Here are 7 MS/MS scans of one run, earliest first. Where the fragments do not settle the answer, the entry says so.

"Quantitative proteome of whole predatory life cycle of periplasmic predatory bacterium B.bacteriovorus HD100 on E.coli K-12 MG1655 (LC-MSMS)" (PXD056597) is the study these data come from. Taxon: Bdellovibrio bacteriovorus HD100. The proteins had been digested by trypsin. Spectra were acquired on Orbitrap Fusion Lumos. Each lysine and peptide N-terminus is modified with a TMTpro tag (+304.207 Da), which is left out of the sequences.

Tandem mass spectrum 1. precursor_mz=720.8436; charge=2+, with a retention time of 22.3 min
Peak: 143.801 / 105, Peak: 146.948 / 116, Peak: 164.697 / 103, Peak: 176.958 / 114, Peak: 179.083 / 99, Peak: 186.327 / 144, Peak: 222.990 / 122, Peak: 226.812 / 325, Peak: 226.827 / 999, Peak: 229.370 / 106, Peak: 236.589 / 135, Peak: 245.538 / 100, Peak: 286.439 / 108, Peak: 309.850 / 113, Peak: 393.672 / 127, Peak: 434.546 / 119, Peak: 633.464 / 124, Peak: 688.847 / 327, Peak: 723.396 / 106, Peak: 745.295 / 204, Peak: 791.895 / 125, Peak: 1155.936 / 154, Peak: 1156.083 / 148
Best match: unidentified

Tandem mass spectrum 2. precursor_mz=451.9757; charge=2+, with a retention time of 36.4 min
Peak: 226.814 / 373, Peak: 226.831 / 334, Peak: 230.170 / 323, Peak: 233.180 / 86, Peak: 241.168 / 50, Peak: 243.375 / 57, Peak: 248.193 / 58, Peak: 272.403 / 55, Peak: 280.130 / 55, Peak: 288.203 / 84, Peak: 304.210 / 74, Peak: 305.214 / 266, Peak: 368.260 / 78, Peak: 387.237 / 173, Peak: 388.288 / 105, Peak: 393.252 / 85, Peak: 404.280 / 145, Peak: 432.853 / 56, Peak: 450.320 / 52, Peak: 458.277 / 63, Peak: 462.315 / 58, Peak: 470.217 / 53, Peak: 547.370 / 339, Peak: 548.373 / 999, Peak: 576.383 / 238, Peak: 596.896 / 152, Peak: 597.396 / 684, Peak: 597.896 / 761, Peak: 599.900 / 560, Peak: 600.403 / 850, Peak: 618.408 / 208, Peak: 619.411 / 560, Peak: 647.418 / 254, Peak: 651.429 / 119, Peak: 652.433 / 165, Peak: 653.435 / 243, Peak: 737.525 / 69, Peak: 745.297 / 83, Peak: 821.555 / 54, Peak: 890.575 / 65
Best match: no peptide assigned

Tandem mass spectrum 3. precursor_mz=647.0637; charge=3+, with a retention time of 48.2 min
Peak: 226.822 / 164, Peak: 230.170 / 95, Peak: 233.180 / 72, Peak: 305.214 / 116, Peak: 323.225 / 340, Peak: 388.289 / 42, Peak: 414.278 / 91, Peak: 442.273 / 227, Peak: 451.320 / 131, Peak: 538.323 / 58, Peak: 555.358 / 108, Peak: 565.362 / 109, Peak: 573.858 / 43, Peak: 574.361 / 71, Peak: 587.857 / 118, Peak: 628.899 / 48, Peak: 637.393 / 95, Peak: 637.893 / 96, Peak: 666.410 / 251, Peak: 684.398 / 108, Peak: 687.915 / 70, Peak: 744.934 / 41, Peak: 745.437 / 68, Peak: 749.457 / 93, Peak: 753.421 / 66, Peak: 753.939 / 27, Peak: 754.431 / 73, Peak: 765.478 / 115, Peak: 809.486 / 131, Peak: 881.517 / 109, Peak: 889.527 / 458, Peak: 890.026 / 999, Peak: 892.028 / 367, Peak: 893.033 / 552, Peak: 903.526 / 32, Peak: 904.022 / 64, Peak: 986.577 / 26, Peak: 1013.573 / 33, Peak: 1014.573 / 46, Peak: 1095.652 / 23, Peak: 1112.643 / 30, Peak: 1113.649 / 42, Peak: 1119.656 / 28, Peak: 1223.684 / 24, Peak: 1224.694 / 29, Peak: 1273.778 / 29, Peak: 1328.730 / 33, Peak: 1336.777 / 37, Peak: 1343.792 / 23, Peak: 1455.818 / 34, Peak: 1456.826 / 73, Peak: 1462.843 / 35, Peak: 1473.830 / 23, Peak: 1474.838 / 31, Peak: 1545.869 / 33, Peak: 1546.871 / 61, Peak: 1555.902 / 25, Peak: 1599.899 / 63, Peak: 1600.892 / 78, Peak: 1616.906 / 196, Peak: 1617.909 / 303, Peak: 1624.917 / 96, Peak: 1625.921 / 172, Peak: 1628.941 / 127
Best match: no peptide assigned

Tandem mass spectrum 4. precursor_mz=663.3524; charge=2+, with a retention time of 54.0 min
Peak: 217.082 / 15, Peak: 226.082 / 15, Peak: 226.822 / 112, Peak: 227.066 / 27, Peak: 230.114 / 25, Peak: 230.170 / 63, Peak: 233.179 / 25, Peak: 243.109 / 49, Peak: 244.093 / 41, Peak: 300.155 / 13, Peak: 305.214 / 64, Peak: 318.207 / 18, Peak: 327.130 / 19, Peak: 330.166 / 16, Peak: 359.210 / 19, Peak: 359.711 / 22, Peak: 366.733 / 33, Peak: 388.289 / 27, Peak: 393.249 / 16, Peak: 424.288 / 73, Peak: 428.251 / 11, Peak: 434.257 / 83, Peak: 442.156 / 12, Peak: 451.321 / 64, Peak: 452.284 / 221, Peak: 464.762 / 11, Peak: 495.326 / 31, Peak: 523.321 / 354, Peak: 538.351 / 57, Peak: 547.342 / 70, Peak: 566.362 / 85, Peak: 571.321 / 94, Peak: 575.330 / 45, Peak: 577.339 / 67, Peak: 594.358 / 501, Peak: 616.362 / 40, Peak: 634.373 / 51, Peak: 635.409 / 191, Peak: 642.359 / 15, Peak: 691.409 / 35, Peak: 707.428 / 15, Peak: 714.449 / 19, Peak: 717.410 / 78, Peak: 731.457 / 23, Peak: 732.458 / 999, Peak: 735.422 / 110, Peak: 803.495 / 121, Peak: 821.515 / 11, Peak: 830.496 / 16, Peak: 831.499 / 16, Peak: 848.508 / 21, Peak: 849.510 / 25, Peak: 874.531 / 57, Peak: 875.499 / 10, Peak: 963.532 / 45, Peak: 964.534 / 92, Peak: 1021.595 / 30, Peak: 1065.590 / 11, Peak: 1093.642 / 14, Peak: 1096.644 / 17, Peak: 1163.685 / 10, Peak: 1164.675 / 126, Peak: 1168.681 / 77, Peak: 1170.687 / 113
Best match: unknown
Part of the spectrum fits: FAAPPSK, 2+, precursor 663.41. Ions: y1 at 451.321 | b2 at 523.321 | y2 at 538.351 | b3 at 594.358 | y3 at 635.409 | b4 at 691.409 | y4 at 732.458 | y5 at 803.495 | y6 at 874.531 | b6 at 875.499

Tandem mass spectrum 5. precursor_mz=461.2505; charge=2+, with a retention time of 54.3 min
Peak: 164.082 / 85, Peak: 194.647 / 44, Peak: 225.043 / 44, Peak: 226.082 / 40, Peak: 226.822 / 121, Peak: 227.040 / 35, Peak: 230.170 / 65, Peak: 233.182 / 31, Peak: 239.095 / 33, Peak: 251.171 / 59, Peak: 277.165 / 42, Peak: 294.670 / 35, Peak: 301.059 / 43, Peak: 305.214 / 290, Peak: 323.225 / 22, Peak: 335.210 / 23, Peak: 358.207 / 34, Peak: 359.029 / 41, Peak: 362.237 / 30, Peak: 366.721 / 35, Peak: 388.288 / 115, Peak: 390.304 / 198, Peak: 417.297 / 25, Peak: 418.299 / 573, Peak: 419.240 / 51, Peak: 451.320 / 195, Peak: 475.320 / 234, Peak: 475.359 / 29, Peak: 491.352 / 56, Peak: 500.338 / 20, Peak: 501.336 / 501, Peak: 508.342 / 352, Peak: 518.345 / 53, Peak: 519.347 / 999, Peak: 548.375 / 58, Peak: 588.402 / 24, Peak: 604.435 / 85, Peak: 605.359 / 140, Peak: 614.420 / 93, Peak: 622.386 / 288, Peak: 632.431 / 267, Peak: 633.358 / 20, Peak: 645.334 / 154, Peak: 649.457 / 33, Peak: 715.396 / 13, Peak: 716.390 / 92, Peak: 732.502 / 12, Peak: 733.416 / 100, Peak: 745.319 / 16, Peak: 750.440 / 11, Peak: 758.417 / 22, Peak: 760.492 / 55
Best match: no reliable match

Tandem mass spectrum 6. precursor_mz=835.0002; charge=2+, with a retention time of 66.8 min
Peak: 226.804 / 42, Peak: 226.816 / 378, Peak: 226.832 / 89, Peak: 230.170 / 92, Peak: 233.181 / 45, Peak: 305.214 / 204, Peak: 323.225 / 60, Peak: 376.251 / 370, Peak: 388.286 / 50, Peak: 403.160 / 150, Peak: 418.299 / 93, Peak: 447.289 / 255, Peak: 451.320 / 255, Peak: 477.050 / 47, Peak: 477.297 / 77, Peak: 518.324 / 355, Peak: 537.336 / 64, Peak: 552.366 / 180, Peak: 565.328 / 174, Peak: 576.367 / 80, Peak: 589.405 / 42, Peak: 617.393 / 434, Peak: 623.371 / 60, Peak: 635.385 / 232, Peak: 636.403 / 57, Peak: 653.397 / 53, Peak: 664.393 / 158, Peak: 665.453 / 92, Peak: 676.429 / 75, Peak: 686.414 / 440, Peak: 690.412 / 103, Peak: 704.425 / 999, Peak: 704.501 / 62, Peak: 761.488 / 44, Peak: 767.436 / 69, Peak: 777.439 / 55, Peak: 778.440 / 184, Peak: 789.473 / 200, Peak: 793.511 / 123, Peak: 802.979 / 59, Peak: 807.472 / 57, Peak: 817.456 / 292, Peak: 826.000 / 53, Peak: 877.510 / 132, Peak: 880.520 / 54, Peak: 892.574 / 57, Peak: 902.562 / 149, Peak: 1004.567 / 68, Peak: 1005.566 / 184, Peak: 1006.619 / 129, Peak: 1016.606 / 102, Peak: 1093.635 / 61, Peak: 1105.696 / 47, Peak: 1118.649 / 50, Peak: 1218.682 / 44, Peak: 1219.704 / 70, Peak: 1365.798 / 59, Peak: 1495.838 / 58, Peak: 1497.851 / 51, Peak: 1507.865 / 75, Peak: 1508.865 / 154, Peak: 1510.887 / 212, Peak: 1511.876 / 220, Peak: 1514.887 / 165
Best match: TAQLALMQGK (confidence 0.60)
Assignments: y1 at 451.320 | cleaved tag at 305.214 | b5 at 789.473 | b6 at 902.562 | b2 at 477.297 | y4 at 767.436 | y3 at 636.403 | y5 at 880.520 | parent-H2O++ at 826.000 | b9 at 1218.682

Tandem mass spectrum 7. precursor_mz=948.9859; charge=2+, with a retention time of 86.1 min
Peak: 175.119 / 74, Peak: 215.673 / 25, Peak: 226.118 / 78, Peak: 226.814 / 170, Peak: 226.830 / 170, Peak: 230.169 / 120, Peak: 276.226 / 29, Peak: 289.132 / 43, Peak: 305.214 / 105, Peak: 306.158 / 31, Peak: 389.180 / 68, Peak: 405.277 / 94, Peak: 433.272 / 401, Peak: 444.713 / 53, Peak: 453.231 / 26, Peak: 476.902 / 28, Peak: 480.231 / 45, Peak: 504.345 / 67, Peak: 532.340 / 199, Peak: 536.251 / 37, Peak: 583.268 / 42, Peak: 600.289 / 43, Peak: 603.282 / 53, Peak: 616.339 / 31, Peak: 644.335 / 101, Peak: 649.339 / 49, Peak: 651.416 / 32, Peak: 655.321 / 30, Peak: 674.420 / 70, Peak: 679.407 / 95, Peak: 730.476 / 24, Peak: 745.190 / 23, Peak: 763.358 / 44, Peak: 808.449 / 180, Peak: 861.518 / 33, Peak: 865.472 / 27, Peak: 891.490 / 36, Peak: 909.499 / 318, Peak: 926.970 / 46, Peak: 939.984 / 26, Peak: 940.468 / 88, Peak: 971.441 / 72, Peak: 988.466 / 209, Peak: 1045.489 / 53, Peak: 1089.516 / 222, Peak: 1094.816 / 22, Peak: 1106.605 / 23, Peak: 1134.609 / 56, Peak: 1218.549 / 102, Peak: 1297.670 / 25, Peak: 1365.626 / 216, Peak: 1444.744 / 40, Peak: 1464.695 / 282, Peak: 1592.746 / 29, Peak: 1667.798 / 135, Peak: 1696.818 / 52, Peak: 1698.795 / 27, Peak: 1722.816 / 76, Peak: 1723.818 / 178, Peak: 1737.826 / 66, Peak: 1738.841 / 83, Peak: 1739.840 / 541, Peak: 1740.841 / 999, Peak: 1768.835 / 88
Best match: QVFETPQYFFMR (confidence 0.99)
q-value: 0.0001; Protein's organism: Bdellovibrio bacteriovorus
Assignments: b1 at 433.272 | b5 at 909.499 | y11 at 1464.695 | y8 at 1089.516 | y10 at 1365.626 | y7 at 988.466 | b2 at 532.340 | b4 at 808.449 | cleaved tag at 305.214 | y9 at 1218.549 | b3 at 679.407 | a1 at 405.277 | parent-NH3++ at 940.468 | internal-PQ at 226.118 | y1 at 175.119 | y7-NH3 at 971.441 | internal-PQY at 389.180 | a2 at 504.345 | b7 at 1134.609 | y5 at 763.358 | y4 at 600.289 | y2-NH3 at 289.132 | y4-NH3 at 583.268 | b9 at 1444.744 | y8-H2O++ at 536.251 | b5-H2O at 891.490 | a3 at 651.416 | y2 at 306.158 | parent-H2O++ at 939.984 | y3 at 453.231 | b8 at 1297.670